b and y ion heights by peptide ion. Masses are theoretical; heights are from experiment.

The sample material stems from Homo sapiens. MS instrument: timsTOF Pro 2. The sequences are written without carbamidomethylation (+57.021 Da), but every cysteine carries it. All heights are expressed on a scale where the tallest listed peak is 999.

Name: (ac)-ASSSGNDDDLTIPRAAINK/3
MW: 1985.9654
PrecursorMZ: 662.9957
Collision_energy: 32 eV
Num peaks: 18
261.156 288 y2
336.711 44 y6(2+)
374.240 346 y3
441.780 823 y8(2+)
492.303 590 y9(2+)
606.359 648 y11(2+)
663.872 239 y12(2+)
672.415 351 y6
721.386 273 y13(2+)
769.468 439 y7
778.407 409 y14(2+)
806.918 336 y15(2+)
850.434 999 y16(2+)
882.552 370 y8
893.950 244 y17(2+)
937.466 492 y18(2+)
983.600 585 y9
1096.684 136 y10

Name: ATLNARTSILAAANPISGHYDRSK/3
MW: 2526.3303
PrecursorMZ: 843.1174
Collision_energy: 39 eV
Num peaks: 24
390.246 700 y3
408.222 270 b8(2+)
521.306 257 b10(2+)
556.825 846 b11(2+)
580.296 770 y10(2+)
592.343 950 b12(2+)
637.318 673 y11(2+)
668.336 201 y5
684.883 846 b14(2+)
708.355 999 y13(2+)
733.410 853 b15(2+)
800.416 236 y15(2+)
805.395 846 y6
815.437 555 b8
833.468 347 b17(2+)
862.417 451 y7
949.449 381 y8
1041.605 222 b10
1069.553 618 b21(2+)
1112.642 284 b11
1159.585 548 y10
1183.679 229 b12
1254.716 756 b13
1273.628 326 y11

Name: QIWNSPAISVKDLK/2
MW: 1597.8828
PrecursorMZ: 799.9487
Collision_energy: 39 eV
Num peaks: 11
428.229 552 b3
503.319 772 y4
542.272 455 b4
602.387 544 y5
689.419 341 y6
802.503 585 y7
910.478 641 b8
970.593 641 y9
1057.625 999 y10
1171.668 690 y11
1357.747 503 y12